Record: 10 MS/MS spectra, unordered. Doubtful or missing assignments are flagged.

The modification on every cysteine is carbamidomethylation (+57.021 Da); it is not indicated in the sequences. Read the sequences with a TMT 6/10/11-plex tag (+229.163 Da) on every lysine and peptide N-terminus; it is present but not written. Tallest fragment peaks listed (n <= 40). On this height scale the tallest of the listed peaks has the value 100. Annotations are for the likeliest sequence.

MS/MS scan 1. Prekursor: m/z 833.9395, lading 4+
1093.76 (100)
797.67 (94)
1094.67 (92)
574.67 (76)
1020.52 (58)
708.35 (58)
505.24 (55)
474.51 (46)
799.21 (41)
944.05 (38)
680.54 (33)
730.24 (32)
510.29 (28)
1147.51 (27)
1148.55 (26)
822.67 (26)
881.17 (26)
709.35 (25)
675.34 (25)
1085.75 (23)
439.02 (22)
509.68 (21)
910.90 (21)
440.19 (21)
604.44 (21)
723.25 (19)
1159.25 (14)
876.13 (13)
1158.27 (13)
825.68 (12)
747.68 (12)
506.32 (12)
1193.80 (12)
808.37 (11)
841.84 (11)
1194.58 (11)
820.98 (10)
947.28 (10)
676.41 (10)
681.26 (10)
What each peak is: 505.24 y2 +KE, 604.44 y3 +V, 675.34 y4 +A, 881.17 y16²⁺, 1093.76 y20²⁺, 1158.27 y21²⁺ +E, 1193.80 y22²⁺ +A, 708.35 b6, 1147.51 b11, 822.67 b16²⁺, 506.32 y2 13C, 676.41 y4 13C, 709.35 b6 13C
Best match: APAPAAPAAAEPQAEAP[Oxidation]AAAASSEQSVAVKE
Chance of being right: 20%
Close rivals: APAPAAPAAAEP[Oxidation]QAEAPAAAASSEQSVAVKE (prob. 15%)
These differ only in where the modification sits.

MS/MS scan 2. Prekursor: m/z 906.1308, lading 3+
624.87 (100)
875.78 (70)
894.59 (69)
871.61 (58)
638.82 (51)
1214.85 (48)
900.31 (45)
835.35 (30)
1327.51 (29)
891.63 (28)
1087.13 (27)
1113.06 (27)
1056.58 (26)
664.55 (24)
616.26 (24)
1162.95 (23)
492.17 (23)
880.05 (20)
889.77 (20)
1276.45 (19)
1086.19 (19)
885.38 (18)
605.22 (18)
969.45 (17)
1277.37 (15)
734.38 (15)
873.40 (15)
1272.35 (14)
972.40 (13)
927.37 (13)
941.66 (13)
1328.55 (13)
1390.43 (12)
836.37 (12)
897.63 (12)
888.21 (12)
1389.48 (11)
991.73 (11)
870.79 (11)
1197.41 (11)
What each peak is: 492.17 y4, 605.22 y5 +I, 734.38 y6 +E, 835.35 y7 +T, 972.40 y8 +H, 1327.51 y11 +LQN, 664.55 y11²⁺, 1276.45 b9, 638.82 b9²⁺, 1389.48 b10 +I, 873.40 b13²⁺ +LQN, 941.66 b14²⁺ +H, 991.73 b15²⁺ +T, 1056.58 b16²⁺ +E, 1162.95 b18²⁺ +IV, 1113.06 b17²⁺ or y19-H2O²⁺, 900.31 precursor-H2O³⁺, 836.37 y7 13C, 1277.37 b9 13C, 1328.55 y11 13C, 1390.43 b10 13C
Best match: D[Dehydrated]FTSEQIDEILQNHTEIVFAR
Chance of being right: 35%
Close rivals: DFTSEQID[Dehydrated]EILQNHTEIVFAR (prob. 15%); DFTS[Dehydrated]EQIDEILQNHTEIVFAR (prob. 15%); DFT[Dehydrated]SEQIDEILQNHTEIVFAR (prob. 15%)
These differ only in where the modification sits.

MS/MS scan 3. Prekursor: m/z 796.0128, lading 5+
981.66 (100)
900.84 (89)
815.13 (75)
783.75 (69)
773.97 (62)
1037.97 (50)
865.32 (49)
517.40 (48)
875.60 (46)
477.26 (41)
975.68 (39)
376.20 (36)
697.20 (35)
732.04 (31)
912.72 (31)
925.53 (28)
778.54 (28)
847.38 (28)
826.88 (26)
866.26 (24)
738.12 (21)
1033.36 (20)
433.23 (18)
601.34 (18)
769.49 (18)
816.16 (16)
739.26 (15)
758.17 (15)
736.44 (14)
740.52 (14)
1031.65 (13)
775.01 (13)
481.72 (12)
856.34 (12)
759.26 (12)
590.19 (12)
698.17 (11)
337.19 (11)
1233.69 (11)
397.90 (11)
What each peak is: 376.20 y1 +K, 477.26 y2 +T, 590.19 y3 +L, 925.53 y24³⁺, 981.66 y26³⁺ +PA, 697.20 b5, 865.32 b7 +PA, 433.23 b7²⁺, 481.72 b8²⁺ +P, 1033.36 b9 +A, 601.34 b11²⁺ +PA, 758.17 y5-H2O, 847.38 b7-H2O, 826.88 y12²⁺ or b16²⁺, 698.17 b5 13C, 866.26 b7 13C
Best match: DLAPAPAPAPAPSLPGNLGDGTLSCRPECSGELTK as its M+1 isotope
Chance of being right: 90%
Modified residues: only the fixed ones; Cleavages seen: 8 of 34; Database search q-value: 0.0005; From protein: Microtubule-associated protein 1A (Map1a, Q9QYR6); Order taken from the database: D1-A5, P6-A7, P10-A11, P12-E32

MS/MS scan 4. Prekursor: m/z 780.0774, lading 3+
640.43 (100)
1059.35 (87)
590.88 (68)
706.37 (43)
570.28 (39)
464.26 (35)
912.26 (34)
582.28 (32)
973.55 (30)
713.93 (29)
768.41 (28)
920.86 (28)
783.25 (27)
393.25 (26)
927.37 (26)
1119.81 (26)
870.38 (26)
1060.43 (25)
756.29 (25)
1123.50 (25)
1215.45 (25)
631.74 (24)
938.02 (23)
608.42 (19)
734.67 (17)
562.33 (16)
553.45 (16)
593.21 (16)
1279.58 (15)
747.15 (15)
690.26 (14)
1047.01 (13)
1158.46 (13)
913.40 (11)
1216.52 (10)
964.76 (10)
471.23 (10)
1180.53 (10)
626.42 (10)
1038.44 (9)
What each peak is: 393.25 y3 +FAR, 464.26 y4 +A, 593.21 y5 +E, 783.25 y6 +W[Trp->Kynurenin], 912.26 y7 +E, 1059.35 y8 +F, 1158.46 y9 +V, 1215.45 y10 +G, 608.42 y10²⁺, 706.37 y12²⁺ +PV, 734.67 y13²⁺ +G, 471.23 b2 +QI, 570.28 b3 +V, 756.29 b4 +W, 870.38 b5 +N, 927.37 b6 +G, 1123.50 b8 +PV, 562.33 b8²⁺, 1180.53 b9 +G, 590.88 b9²⁺, 1279.58 b10 +V, 640.43 b10²⁺, 713.93 b11²⁺ +F, 938.02 b14²⁺ +EW[Trp->Kynurenin]E, 973.55 b15²⁺ +A, 1047.01 b16²⁺ +F, 913.40 y7 13C, 1060.43 y8 13C, 1216.52 y10 13C
Best match: QIVWNGPVGVFEW[Trp->Kynurenin]EAFAR
Chance of being right: 90%
Modified residues: oxidation to kynurenine on W13; Error: -0.2 ppm; Cleavages seen: 14 of 17; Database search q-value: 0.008; From protein: Phosphoglycerate kinase 1 (Pgk1, P09411); Order taken from the database: Q1-I2, P7-V8, A17-R18

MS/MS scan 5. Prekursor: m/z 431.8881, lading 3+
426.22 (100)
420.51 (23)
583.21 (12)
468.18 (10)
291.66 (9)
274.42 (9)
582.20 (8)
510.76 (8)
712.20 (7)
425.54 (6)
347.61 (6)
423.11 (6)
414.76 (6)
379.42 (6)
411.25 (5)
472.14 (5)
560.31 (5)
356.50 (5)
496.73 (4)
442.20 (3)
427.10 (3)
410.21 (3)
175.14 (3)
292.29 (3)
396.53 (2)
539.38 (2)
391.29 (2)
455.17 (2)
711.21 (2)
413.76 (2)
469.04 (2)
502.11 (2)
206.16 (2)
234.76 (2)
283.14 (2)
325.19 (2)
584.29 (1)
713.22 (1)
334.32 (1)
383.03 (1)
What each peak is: 175.14 y1 +R, 411.25 y3 +HV, 468.18 y4 +G, 582.20 y5 +N, 291.66 y5²⁺, 711.21 y6 +E, 472.14 b3 +ANG, 583.21 b4 +Q[Ammonia-loss], 712.20 b5 +E, 413.76 b6²⁺ +N, 442.20 b7²⁺ +G, 510.76 b8²⁺ +H, 560.31 b9²⁺ +V, 455.17 b3-NH3, 426.22 precursor-H2O³⁺, 469.04 y4 13C, 584.29 b4 13C, 713.22 b5 13C
Best match: ANGQ[Ammonia-loss]ENGHVR
Chance of being right: 45%
Close rivals: AN[Ammonia-loss]GQENGHVR (prob. 30%)
These differ only in where the modification sits.

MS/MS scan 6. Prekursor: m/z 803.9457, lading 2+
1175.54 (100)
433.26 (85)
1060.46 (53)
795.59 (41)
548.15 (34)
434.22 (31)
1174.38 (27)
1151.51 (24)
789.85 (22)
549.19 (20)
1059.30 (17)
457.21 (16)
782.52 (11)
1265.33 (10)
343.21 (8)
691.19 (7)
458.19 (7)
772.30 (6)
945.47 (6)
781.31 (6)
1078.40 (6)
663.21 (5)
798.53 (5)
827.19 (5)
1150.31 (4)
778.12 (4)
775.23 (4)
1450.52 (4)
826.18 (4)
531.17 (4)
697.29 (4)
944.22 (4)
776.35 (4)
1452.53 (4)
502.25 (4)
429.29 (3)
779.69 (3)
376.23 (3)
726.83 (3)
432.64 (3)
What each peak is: 376.23 y1 +K, 433.26 y2 +G, 548.15 y3 +N[Deamidated], 663.21 y4 +D, 826.18 y5 +Y, 1150.31 y8 +PNL, 343.21 b1 +L, 457.21 b2 +N, 781.31 b5 +PNL, 944.22 b6 +Y, 1059.30 b7 +D, 1174.38 b8 +N[Deamidated], 531.17 y3-NH3, 429.29 a2, 434.22 y2 13C, 458.19 b2 13C
Best match: LNPNLYDN[Deamidated]GK
Chance of being right: 99%
Modified residues: deamidation on N8; Error: +0.0 ppm; Cleavages seen: 7 of 9; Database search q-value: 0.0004; From protein: (E3-independent) E2 ubiquitin-conjugating enzyme UBE2O (Ube2o, Q6ZPJ3); Order taken from the database: P3-L5

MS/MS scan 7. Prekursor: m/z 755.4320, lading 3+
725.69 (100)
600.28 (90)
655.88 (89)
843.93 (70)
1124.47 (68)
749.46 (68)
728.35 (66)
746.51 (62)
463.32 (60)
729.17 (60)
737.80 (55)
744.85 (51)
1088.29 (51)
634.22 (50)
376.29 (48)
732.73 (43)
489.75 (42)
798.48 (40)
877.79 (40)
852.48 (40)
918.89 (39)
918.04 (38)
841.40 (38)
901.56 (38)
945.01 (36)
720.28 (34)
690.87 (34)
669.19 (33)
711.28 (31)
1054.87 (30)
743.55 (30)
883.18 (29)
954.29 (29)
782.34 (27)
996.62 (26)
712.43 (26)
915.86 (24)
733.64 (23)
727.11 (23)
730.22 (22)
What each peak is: 376.29 y1 +K, 463.32 y2 +S, 600.28 y3 +H, 728.35 y4 +Q, 841.40 y5 +I, 954.29 y6 +L, 798.48 y11²⁺, 669.19 b4, 782.34 b5 +I, 883.18 b6 +T, 996.62 b7 +L, 1124.47 b8 +Q, 655.88 b9²⁺ +W, 901.56 b13²⁺, 945.01 b14²⁺ +S, 749.46 precursor-H2O³⁺
Best match: D[Dehydrated]NIDITLQWLIQHSK
Chance of being right: 45%
Close rivals: DNID[Dehydrated]ITLQWLIQHSK (prob. 45%)
These differ only in where the modification sits.

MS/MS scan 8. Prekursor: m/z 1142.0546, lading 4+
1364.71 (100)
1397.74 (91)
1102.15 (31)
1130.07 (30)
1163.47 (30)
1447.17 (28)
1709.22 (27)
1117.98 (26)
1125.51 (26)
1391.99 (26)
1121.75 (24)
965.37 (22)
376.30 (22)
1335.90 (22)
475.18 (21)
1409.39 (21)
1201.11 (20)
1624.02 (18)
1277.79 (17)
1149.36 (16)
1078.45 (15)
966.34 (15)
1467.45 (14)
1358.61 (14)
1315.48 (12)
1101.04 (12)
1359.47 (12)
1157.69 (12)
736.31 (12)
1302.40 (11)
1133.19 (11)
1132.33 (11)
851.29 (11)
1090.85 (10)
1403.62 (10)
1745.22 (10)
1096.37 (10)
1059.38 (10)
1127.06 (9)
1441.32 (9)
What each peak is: no ion series assigned
Best match: no confident match

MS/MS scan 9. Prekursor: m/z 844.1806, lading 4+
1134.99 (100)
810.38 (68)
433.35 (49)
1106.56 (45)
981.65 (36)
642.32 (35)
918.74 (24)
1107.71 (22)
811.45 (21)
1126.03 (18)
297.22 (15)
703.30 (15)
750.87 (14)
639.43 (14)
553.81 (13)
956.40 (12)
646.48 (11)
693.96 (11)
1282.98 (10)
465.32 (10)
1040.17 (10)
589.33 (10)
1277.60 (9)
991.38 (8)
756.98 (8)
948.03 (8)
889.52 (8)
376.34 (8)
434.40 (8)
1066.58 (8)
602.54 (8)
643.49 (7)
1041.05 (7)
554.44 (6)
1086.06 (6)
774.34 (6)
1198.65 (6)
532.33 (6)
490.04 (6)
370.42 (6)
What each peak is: 376.34 y1 +K, 433.35 y2 +G, 532.33 y3 +V, 589.33 y4 +G, 646.48 y5 +G, 703.30 y6 +G, 774.34 y7 +A, 1277.60 y12, 639.43 y12²⁺, 1086.06 y22²⁺, 1134.99 y23²⁺ +P, 1198.65 y24²⁺ +Q, 1282.98 y26²⁺ +PA, 642.32 b4, 810.38 b6 +PA, 1106.56 b9 +PAQ, 553.81 b9²⁺, 956.40 b18²⁺, 1040.17 b20-H2O²⁺, 1126.03 y23-NH3²⁺ or y23-H2O²⁺, 434.40 y2 13C, 643.49 b4 13C, 811.45 b6 13C, 1107.71 b9 13C
Best match: GNLQPAPAQPPGDPAAQASVSN[Deamidated]GEDAGGGVGK
Chance of being right: 80%

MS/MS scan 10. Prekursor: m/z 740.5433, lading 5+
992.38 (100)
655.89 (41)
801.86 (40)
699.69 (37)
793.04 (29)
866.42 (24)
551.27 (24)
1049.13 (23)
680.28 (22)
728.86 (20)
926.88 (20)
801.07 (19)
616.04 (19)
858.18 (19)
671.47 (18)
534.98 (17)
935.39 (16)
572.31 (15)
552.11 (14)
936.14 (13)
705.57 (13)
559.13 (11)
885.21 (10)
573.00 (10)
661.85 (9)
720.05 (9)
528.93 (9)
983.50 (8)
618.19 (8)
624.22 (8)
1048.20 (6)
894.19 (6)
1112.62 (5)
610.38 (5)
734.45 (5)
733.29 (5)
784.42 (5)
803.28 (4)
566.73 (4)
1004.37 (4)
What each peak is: 551.27 y8²⁺, 616.04 y9²⁺ +E, 801.86 y12²⁺ +QDQ, 858.18 y13²⁺ +L, 803.28 b12²⁺, 885.21 b13²⁺ +Y, 935.39 b14²⁺ +T, 992.38 b15²⁺ +L, 1112.62 b17²⁺ +LQ
Best match: QEFDTMEDHAGDYTLLQDQEGDMDHGLK as its M+2 isotope
Chance of being right: 75%

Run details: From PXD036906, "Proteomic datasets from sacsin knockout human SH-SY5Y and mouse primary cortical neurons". Sample organism: Mus musculus. Cleaved with trypsin. The data were collected using CID fragmentation. Fragment m/z values are accurate only to about 0.5.